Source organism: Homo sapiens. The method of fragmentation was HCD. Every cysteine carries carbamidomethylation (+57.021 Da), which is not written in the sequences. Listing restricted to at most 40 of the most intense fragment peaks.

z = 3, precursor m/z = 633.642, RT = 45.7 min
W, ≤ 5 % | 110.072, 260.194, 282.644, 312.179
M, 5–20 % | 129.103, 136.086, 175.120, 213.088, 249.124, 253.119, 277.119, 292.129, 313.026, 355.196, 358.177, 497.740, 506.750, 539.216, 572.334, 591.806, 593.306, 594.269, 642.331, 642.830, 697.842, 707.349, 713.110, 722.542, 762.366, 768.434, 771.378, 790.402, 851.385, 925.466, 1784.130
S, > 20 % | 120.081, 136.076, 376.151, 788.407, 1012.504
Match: [Gln->pyro-Glu]-QVFEETGISHSEFLHR, secure, 99%
Modified residues: cyclisation to pyroglutamate on the N-terminus | Calculated mass: 1897.8959 Da | Matched intensity: 52% | Precursor neutral mass: 1897.904 Da | Order not shown by the fragments: Q1-F3, G7-I8, S11-E12, F13-L14
What each peak is:
175.12 → y1 +R
312.18 → y2 +H
572.33 → y4 +FL
788.41 → y6 +SE
925.47 → y7 +H
1012.50 → y8 +S
506.75 → y8(2+)
591.81 → y10(2+) +GI
642.33 → y11(2+) +T
771.38 → y13(2+) +EE
358.18 → b3 +[Gln->pyro-Glu]-QVF
697.84 → y12-H2O(2+)
762.37 → y13-H2O(2+)
249.12 → int FE-CO
277.12 → int FE
110.07 → imm. H
120.08 → imm. F
642.83 → y11(2+) M+1